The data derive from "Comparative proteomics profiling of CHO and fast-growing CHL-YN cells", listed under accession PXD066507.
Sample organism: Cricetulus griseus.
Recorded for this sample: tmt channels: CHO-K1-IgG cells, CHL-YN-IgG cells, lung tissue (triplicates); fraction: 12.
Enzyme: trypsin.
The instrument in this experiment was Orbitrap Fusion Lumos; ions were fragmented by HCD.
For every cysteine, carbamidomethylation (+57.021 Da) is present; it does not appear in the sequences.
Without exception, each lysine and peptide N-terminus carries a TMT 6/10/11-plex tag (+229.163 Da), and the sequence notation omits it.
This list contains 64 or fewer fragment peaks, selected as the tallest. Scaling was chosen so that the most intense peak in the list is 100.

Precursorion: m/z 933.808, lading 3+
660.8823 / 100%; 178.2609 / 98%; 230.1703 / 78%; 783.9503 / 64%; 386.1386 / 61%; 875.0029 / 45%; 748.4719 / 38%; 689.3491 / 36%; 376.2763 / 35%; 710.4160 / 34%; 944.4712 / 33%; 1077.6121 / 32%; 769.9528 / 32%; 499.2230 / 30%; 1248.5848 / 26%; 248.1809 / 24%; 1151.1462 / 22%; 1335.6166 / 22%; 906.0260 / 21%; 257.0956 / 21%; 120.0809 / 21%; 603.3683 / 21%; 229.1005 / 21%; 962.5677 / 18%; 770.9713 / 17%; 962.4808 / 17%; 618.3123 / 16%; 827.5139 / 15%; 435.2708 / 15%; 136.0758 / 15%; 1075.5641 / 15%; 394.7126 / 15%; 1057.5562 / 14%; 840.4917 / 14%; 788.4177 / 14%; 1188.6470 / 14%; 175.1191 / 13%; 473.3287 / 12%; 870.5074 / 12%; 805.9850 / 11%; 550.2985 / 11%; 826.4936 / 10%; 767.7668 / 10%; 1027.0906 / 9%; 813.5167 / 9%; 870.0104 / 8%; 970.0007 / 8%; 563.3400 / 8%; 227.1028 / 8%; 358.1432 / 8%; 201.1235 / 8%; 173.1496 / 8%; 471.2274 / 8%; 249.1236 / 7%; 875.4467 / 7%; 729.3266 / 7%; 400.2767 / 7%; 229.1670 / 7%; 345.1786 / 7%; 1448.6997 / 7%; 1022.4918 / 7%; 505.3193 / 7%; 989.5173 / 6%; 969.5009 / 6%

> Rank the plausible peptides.
CLDAVSSLLYLSPEQQTDDFLR
Certainty: firm, 99%

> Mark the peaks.
120.0809 is imm. F | 136.0758 is imm. Y | 175.1191 is y1 | 230.1703 is whole tag | 345.1786 is int(AVSS) | 435.2708 is y3 | 550.2985 is y4 | 618.3123 is b3 | 689.3491 is b4 | 788.4177 is b5 | 875.4467 is b6 | 944.4712 is b7-18 | 962.4808 is b7 | 1022.4918 is y8 | 1057.5562 is b8-18 | 1075.5641 is b8 | 1188.6470 is b9 | 1248.5848 is y10 | 1335.6166 is y11 | 1448.6997 is y12

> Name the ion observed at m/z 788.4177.
It is b5 at m/z 788.4177: the first 5 residues (CLDAV), charge 1+.

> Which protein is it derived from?
26S proteasome non-ATPase regulatory subunit 5 (Psmd5, A0A8C2LA61), residues 361 to 382 (shared; other genes: 1).

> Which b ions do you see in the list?
b3, b4, b5, b6, b7, b8 and b9.